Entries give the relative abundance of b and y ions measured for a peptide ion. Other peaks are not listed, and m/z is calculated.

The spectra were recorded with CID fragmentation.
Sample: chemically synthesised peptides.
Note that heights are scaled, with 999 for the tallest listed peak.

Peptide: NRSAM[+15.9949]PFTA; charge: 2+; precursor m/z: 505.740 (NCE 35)
191.103 (rel. 60) y2+
271.151 (rel. 20) b2+
410.692 (rel. 110) b7++
429.220 (rel. 50) b4+
435.224 (rel. 390) y4+
461.216 (rel. 999) b8++
576.256 (rel. 490) b5+
582.259 (rel. 20) y5+
740.328 (rel. 20) y7+
820.377 (rel. 150) b7+

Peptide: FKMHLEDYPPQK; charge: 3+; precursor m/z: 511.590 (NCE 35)
147.113 (rel. 16) y1+
235.142 (rel. 113) y4++
272.639 (rel. 32) b4++
275.171 (rel. 16) y2+
276.171 (rel. 129) b2+
316.674 (rel. 48) y5++
329.181 (rel. 274) b5++
372.224 (rel. 161) y3+
374.187 (rel. 32) y6++
393.702 (rel. 403) b6++
407.211 (rel. 32) b3+
438.709 (rel. 48) y7++
451.215 (rel. 387) b7++
469.277 (rel. 725) y4+
495.251 (rel. 242) y8++
532.747 (rel. 403) b8++
544.270 (rel. 338) b4+
563.780 (rel. 81) y9++
581.273 (rel. 226) b9++
629.800 (rel. 999) b10++
632.340 (rel. 483) y5+
657.354 (rel. 97) b5+
693.348 (rel. 806) y11++
747.367 (rel. 435) y6+
786.397 (rel. 32) b6+
876.410 (rel. 274) y7+
901.424 (rel. 32) b7+
989.494 (rel. 97) y8+
1064.487 (rel. 97) b8+

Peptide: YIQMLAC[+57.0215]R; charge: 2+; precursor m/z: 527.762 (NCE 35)
175.119 (rel. 30) y1+
260.139 (rel. 30) y4++
277.155 (rel. 270) b2+
335.150 (rel. 200) y2+
389.689 (rel. 330) y6++
405.213 (rel. 370) b3+
406.187 (rel. 639) y3+
446.231 (rel. 40) y7++
519.271 (rel. 480) y4+
536.254 (rel. 80) b4+
649.338 (rel. 280) b5+
650.311 (rel. 689) y5+
720.375 (rel. 110) b6+
778.370 (rel. 999) y6+
880.406 (rel. 50) b7+
891.454 (rel. 20) y7+

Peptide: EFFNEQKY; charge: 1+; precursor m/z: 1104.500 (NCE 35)
310.176 (rel. 49) y2+
438.235 (rel. 341) y3+
538.230 (rel. 244) b4+
567.277 (rel. 171) y4+
667.272 (rel. 828) b5+
681.320 (rel. 560) y5+
795.331 (rel. 999) b6+
828.389 (rel. 999) y6+
923.426 (rel. 779) b7+
975.457 (rel. 609) y7+

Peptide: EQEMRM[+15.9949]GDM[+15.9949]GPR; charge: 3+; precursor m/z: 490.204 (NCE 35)
238.618 (rel. 34) y4++
258.108 (rel. 11) b2+
272.172 (rel. 22) y2+
296.131 (rel. 11) y5++
324.642 (rel. 22) y6++
329.193 (rel. 225) y3+
398.160 (rel. 90) y7++
476.229 (rel. 999) y4+
541.731 (rel. 528) y9++
591.255 (rel. 45) y5+
606.252 (rel. 561) y10++
647.747 (rel. 22) b11++
648.277 (rel. 112) y6+
795.312 (rel. 34) y7+

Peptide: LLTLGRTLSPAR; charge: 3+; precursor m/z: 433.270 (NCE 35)
175.119 (rel. 10) y1+
215.624 (rel. 10) y4++
227.175 (rel. 110) b2+
328.223 (rel. 30) b3+
343.209 (rel. 30) y3+
378.242 (rel. 10) b7++
400.741 (rel. 10) y7++
429.251 (rel. 40) y8++
430.241 (rel. 10) y4+
441.307 (rel. 10) b4+
478.300 (rel. 20) b9++
485.793 (rel. 90) y9++
536.317 (rel. 999) y10++
543.325 (rel. 20) y5+
592.859 (rel. 50) y11++